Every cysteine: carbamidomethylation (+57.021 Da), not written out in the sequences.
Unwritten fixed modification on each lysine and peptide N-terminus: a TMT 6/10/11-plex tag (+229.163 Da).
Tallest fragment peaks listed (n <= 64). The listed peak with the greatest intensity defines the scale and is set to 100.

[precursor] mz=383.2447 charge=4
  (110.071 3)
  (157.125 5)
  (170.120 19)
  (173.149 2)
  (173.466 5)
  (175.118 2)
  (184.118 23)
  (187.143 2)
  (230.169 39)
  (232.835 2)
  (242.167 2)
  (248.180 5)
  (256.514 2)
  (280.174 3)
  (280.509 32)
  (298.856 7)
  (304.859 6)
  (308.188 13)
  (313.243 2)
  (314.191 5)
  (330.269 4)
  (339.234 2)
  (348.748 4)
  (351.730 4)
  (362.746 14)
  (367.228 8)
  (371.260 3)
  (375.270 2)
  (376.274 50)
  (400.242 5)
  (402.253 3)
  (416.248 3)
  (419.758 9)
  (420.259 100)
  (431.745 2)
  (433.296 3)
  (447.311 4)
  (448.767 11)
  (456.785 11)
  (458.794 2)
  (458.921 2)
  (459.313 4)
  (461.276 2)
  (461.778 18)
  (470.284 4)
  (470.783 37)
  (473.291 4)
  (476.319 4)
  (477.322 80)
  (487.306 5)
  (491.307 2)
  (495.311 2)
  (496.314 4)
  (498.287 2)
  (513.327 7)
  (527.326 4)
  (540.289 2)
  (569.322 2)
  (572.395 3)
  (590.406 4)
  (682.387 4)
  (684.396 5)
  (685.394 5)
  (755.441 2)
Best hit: HKDTLTK (0.99)
Mods: only the fixed ones
Precursor mass error: -3.2 ppm
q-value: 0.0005
Species: Chaetomium thermophilum
Observed mass: 1528.950 Da
Assignments:
  (110.071 3) imm(H)
  (157.125 5) none
  (170.120 19) none
  (173.149 2) none
  (173.466 5) none
  (175.118 2) none
  (184.118 23) b1(2+)
  (187.143 2) none
  (230.169 39) whole tag
  (232.835 2) none
  (242.167 2) b2(3+)
  (248.180 5) none
  (256.514 2) none
  (280.174 3) none
  (280.509 32) b3(3+)
  (298.856 7) none
  (304.859 6) none
  (308.188 13) none
  (313.243 2) none
  (314.191 5) b4(3+)
  (330.269 4) none
  (339.234 2) a1
  (348.748 4) none
  (351.730 4) none
  (362.746 14) b2(2+)
  (367.228 8) b1
  (371.260 3) none
  (375.270 2) none
  (376.274 50) y1
  (400.242 5) none
  (402.253 3) none
  (416.248 3) none
  (419.758 9) none
  (420.259 100) b3(2+)
  (431.745 2) none
  (433.296 3) none
  (447.311 4) none
  (448.767 11) none
  (456.785 11) none
  (458.794 2) none
  (458.921 2) none
  (459.313 4) y2-H2O
  (461.276 2) none
  (461.778 18) b4-H2O(2+)
  (470.284 4) none
  (470.783 37) b4(2+)
  (473.291 4) internal KD
  (476.319 4) none
  (477.322 80) y2
  (487.306 5) none
  (491.307 2) none
  (495.311 2) none
  (496.314 4) none
  (498.287 2) none
  (513.327 7) none
  (527.326 4) b5(2+)
  (540.289 2) none
  (569.322 2) none
  (572.395 3) y3-H2O
  (590.406 4) y3
  (682.387 4) none
  (684.396 5) none
  (685.394 5) none
  (755.441 2) none

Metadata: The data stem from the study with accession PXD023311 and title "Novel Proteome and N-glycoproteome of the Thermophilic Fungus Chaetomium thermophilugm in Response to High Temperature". Sample organism: Thermochaetoides thermophila. The sample: strain: CGMCC 3.17990; material: mycelium; medium: CCM medium; time: 3 days growth; temperature: 30, 50 and 55 °C mixed in one TMT set; fraction: 12. enzyme=trypsin. Run on Q Exactive Plus, fragmented with HCD.